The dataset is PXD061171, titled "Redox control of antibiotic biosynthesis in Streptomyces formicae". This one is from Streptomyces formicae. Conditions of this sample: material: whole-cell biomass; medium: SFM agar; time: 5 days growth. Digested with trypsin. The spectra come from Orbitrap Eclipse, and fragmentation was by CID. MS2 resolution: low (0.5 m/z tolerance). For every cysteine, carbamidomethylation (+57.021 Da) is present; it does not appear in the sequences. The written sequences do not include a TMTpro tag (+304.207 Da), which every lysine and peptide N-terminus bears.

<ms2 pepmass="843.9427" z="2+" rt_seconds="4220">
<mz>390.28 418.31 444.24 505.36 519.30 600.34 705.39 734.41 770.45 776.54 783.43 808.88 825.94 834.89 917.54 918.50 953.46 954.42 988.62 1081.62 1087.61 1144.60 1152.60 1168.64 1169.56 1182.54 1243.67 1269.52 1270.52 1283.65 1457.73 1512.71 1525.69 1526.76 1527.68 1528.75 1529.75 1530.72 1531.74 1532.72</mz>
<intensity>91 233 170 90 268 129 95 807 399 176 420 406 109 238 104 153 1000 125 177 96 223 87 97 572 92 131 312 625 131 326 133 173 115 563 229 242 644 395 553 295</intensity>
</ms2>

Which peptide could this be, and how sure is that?
ISGGDAIYASSWR, confident, 99%

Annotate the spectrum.
y8 (953.46); y11 (1182.54); y12 (1269.52); b1 (418.31); b2 (505.36); b5 (734.41); b7 (918.50); b8 (1081.62); b9 (1152.60); b12 (1512.71); a1 (390.28); precursor-H2O++ (834.89); y8 iso1 (954.42); y12 iso1 (1270.52)